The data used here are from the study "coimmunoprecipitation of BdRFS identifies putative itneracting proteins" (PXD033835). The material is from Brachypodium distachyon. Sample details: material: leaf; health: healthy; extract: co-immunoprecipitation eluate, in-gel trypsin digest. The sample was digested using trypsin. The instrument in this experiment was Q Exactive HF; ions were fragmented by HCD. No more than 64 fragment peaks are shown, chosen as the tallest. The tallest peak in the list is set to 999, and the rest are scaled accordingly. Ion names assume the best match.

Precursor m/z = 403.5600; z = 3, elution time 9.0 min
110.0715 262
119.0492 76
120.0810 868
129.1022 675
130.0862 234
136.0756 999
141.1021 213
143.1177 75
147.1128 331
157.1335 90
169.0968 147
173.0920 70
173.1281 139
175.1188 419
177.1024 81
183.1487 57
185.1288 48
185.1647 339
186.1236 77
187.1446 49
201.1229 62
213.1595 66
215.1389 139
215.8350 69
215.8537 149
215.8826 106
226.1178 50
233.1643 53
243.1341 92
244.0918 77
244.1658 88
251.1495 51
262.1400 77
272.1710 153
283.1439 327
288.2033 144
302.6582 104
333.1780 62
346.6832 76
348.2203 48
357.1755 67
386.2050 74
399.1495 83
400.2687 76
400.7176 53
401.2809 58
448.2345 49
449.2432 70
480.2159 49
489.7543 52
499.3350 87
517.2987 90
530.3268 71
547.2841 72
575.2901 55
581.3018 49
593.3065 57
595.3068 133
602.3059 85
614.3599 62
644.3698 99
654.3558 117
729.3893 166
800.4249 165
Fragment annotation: 147.1128 (y(1) +K), 262.1400 (y(2) +N[Deamidated]), 333.1780 (y(3) +A), 517.2987 (y(5) +IA), 654.3558 (y(6) +H), 213.1595 (b(2) +VL), 129.1022 (y(1)-H2O), 130.0862 (y(1)-NH3), 386.2050 (y(4)-H2O), 489.7543 (y(9)-H2O 2+), 185.1647 (a(2)), 110.0715 (H immonium)
ID: VLENVHIAAN[Deamidated]K - 85%
Modified residues: deamidation on N10
Precursor mass error: +1.7 ppm
Share of listed intensity explained: 26%
Backbone bonds with an ion: 6 of 10
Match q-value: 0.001
Residues the ladder does not order: V1-L2, E3-V5, I7-A8